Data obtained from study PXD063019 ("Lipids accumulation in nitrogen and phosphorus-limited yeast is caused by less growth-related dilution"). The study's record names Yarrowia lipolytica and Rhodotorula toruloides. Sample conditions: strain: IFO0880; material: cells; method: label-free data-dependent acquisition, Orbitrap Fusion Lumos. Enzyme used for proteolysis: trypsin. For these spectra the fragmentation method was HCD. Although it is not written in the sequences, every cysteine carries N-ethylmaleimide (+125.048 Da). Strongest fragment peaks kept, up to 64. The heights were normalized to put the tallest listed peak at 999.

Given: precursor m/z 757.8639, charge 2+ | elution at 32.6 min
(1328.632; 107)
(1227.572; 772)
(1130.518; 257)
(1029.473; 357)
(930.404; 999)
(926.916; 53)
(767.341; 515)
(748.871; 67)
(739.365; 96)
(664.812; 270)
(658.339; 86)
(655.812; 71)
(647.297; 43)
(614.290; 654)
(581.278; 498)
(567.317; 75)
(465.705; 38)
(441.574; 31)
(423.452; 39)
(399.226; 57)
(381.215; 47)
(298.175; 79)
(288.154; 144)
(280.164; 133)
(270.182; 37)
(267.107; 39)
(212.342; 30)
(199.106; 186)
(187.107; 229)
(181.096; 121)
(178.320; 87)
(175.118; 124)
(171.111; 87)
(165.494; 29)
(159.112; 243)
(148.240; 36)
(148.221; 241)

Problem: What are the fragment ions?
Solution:
m/z 175.118: y1
m/z 581.278: y5
m/z 767.341: y7
m/z 930.404: y8
m/z 465.705: y8^2
m/z 1029.473: y9
m/z 1130.518: y10
m/z 1227.572: y11
m/z 614.290: y11^2
m/z 1328.632: y12
m/z 664.812: y12^2
m/z 187.107: b2
m/z 288.154: b3
m/z 655.812: y12-H2O^2
m/z 567.317: b6-H2O
m/z 159.112: a2
m/z 171.111: int. TP-CO
m/z 181.096: int. TP-H2O
m/z 199.106: int. TP
m/z 280.164: int. VTP-H2O
m/z 298.175: int. VTP
m/z 399.226: int. VTPT
m/z 647.297: int. PTVYGE

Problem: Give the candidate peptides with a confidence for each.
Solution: SVTPTVYGEPGHDR
Match probability: 99%